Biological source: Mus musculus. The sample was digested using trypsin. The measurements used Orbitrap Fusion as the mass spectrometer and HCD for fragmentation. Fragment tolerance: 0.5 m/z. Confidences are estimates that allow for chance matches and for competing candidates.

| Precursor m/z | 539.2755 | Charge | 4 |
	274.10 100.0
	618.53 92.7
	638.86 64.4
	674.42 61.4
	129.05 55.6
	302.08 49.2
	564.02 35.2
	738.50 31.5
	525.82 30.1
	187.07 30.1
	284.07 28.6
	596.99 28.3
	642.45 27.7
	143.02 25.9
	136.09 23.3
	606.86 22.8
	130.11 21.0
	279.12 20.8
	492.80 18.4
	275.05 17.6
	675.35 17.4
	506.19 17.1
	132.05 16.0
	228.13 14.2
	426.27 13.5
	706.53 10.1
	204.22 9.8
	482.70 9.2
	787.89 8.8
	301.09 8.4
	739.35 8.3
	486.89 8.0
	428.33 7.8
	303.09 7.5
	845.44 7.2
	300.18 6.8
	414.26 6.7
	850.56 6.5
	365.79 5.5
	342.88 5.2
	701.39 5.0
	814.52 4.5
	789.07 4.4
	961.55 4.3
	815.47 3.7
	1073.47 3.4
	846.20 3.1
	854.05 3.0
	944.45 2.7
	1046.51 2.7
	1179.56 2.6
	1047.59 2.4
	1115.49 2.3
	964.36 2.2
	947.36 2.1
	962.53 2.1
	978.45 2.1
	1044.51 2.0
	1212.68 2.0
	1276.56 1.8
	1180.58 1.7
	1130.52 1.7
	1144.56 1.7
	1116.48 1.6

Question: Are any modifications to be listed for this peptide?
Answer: Yes, specifically oxidation on M10.

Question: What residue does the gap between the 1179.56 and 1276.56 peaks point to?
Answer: The peaks are 97.00 apart, matching proline (P) with residue mass 97.05.

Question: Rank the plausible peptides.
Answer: DWYDVKAPAM(+15.99)FNIRNIGK
Confidence in the match: 99%
Lower-ranked matches: n/a

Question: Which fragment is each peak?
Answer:
y(2) 204.22
y(7) 814.52
y(8) 961.55
y(10) 1179.56
y(11) 1276.56
y(11)^2+ 638.86
y(11)^3+ 426.27
y(12)^2+ 674.42
y(13)^2+ 738.50
y(13)^3+ 492.80
y(14)^2+ 787.89
y(14)^3+ 525.82
y(15)^2+ 845.44
y(15)^3+ 564.02
y(16)^3+ 618.53
b(2) 302.08
b(9) 1046.51
y(1)-H2O 129.05
y(2)-NH3 187.07
y(3)-NH3 300.18
y(4)-NH3 414.26
y(8)-NH3 944.45
b(2)-H2O 284.07
a(2) 274.10
immonium Y 136.09
y(8) M+1 962.53
y(10) M+1 1180.58

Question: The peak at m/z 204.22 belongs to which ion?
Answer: Assignment for m/z 204.22: y(2), i.e. the last 2 residues (GK), charge 1+.

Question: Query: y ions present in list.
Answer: y2, y7, y8, y10, y11, y12, y13, y14, y15 and y16.